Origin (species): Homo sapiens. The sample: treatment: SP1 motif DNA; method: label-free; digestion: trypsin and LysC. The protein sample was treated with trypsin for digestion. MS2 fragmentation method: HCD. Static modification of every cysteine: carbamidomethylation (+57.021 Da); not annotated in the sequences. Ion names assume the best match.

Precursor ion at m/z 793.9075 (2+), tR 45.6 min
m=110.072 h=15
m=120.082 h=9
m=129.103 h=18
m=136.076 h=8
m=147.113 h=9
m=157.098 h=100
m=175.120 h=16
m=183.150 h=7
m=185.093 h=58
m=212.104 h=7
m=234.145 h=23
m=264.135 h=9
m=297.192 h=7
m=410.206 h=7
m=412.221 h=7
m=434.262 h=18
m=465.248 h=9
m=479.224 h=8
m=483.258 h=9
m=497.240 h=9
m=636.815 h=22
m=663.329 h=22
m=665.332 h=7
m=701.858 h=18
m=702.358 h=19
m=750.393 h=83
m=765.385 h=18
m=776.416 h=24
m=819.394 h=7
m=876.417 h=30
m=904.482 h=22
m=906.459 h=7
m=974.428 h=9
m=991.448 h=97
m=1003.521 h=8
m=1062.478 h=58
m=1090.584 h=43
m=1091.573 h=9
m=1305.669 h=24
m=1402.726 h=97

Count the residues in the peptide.
A total of 15 residues.

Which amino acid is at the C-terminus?
The residue is lysine (K).

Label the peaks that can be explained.
147.113 → y1
234.145 → y2
434.262 → y4
663.329 → y6
776.416 → y7
904.482 → y8
1090.584 → y10
1305.669 → y12
1402.726 → y13
701.858 → y13++
750.393 → y14++
185.093 → b2
497.240 → b5
129.103 → y1-H2O
264.135 → b3-H2O
479.224 → b5-H2O
665.332 → b7-H2O
906.459 → b9-H2O
157.098 → a2
410.206 → internal-PPSQ
702.358 → y13++ M+1

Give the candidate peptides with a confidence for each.
SPPSQSVQLNDSLSK
Estimated probability: 99%
Close rivals: -

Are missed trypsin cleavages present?
Missed sites: 0.

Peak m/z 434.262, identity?
m/z 434.262 = y4; the last 4 residues (SLSK), charge 1+.